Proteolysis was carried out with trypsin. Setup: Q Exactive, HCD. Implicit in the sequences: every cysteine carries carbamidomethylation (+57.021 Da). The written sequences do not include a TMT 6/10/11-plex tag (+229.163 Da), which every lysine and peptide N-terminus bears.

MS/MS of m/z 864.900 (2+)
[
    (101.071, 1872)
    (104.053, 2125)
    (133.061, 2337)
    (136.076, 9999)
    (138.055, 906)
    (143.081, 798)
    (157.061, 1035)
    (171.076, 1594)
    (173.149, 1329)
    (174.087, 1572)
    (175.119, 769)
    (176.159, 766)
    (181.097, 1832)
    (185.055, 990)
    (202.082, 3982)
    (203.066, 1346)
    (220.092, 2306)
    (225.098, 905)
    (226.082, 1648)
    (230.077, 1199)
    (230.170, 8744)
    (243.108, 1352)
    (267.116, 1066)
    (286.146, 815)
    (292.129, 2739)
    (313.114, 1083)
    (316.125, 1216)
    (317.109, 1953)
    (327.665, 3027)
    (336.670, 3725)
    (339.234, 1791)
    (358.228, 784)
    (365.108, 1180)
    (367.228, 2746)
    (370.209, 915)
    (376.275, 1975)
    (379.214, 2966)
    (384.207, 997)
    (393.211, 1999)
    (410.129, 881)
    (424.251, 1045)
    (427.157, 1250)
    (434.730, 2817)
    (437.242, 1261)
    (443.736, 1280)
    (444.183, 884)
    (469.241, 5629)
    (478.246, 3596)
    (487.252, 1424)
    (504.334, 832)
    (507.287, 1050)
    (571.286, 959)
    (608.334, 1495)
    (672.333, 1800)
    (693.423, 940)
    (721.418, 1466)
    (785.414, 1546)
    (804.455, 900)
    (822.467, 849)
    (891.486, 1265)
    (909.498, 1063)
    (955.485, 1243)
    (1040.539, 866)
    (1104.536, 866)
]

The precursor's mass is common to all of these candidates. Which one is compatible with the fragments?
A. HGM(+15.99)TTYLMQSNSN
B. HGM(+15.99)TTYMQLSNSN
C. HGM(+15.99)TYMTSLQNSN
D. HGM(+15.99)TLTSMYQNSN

D, which is HGM(+15.99)TLTSMYQNSN. Matched fragment ions of the b and y series: 6 for A, 6 for B, 6 for C and 10 for D.

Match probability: 99%
Peak annotations: Q immonium = 101.07, M immonium = 104.05, y1+ = 133.06, Y immonium = 136.08, y2-H2O+ = 202.08, y2-NH3+ = 203.07, y2+ = 220.09, intact tag = 230.17, int QN = 243.11, int YQ = 292.13, y3-H2O+ = 316.13, y3-NH3+ = 317.11, a1+ = 339.23, b1+ = 367.23, b2+ = 424.25, b6-H2O++ = 434.73, b6++ = 443.74, y4-H2O+ = 444.18, b7-H2O++ = 478.25, b7++ = 487.25, b3-CH4SO+ = 507.29, b3+ = 571.29, b4-CH4SO+ = 608.33, b4+ = 672.33, b5-CH4SO+ = 721.42, b5+ = 785.41, b6-CH4SO+ = 822.47, b7-CH4SO+ = 909.50, b7-H2O+ = 955.49, b8-CH4SO+ = 1040.54, b8+ = 1104.54